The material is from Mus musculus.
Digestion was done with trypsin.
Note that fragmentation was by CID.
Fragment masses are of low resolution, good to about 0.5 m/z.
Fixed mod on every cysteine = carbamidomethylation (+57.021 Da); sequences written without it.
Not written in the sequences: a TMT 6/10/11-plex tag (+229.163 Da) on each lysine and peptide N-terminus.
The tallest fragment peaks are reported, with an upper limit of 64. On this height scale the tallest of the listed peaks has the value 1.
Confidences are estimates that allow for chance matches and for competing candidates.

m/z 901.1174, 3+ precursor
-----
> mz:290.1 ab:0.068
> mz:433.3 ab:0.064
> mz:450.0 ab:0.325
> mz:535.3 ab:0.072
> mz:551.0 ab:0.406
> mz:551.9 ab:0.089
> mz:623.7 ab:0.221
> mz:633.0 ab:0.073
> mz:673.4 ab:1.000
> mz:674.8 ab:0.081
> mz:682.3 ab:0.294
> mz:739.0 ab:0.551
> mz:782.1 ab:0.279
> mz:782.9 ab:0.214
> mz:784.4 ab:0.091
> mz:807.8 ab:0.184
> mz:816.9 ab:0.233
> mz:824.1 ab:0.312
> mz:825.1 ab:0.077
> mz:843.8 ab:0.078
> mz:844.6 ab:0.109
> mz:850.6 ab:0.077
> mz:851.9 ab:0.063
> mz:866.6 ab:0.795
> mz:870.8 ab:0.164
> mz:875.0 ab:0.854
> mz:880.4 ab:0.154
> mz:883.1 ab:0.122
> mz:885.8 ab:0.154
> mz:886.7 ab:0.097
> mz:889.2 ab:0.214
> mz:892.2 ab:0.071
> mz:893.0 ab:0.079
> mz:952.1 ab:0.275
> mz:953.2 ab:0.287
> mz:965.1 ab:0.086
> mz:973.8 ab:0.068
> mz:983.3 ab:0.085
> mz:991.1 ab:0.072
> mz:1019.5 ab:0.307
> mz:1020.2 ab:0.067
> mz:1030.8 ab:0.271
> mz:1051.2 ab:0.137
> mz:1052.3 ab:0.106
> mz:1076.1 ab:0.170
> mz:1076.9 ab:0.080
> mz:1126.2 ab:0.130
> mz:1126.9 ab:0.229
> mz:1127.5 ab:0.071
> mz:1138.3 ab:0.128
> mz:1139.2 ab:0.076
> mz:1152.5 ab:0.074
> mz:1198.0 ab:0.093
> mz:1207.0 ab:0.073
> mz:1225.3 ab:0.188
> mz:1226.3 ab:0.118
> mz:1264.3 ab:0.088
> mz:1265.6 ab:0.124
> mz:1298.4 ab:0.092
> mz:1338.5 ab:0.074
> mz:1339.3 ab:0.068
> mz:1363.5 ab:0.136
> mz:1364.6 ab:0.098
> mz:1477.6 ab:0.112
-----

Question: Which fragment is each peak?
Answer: 290.1 (y2+); 450.0 (y3+); 551.0 (y4+); 551.9 (y4+ 13C); 673.4 (b11-H2O++); 682.3 (b11++); 739.0 (b12++); 782.1 (b13++); 816.9 (b14-H2O++); 824.1 (y6+); 825.1 (y6+ 13C); 866.6 (b15-H2O++); 875.0 (b15++); 952.1 (y7+); 1019.5 (b17++); 1051.2 (y8+); 1052.3 (y8+ 13C); 1076.1 (b18++); 1126.9 (b19++); 1138.3 (y9+); 1139.2 (y9+ 13C); 1225.3 (y10+); 1226.3 (y10+ 13C); 1264.3 (b21++ or b10+); 1338.5 (y11+); 1339.3 (y11+ 13C); 1363.5 (b11+); 1364.6 (b11+ 13C)

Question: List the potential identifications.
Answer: SVISDIFDGTVISSVQCLTCDR
Certainty: very strong

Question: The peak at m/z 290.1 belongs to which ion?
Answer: Identity of m/z 290.1: y2+ - the last 2 residues (DR), charge 1+.

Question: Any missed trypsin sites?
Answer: None.